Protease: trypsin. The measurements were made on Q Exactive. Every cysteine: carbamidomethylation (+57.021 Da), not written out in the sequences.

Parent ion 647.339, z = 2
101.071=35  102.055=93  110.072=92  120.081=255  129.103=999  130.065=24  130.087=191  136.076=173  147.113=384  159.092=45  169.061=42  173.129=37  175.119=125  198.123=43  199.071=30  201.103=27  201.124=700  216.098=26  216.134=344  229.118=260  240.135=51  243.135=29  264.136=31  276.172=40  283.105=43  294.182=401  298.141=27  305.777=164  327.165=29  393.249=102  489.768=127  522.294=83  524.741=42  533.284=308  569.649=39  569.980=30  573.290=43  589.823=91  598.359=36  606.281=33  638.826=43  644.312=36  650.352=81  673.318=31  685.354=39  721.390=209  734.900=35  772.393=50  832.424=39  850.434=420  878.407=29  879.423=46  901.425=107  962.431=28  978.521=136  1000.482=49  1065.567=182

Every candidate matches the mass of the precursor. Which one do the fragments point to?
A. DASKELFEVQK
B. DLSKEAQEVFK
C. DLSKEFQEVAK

The answer is B.

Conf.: 99%
Annotation: 101.071 is Imm-Q | 102.055 is Imm-E | 120.081 is Imm-F | 129.103 is y(1)-H2O | 130.087 is y(1)-NH3 | 147.113 is y(1) | 198.123 is internal SK-H2O | 201.124 is a(2) | 216.134 is internal SK | 229.118 is b(2) | 276.172 is y(2)-H2O | 294.182 is y(2) | 298.141 is b(3)-H2O | 393.249 is y(3) | 489.768 is y(8)++ | 522.294 is y(4) | 533.284 is y(9)++ | 573.290 is b(5) | 589.823 is y(10)++ | 638.826 is precursor-NH3++ | 650.352 is y(5) | 721.390 is y(6) | 772.393 is b(7) | 832.424 is y(7)-H2O | 850.434 is y(7) | 901.425 is b(8) | 978.521 is y(8) | 1065.567 is y(9)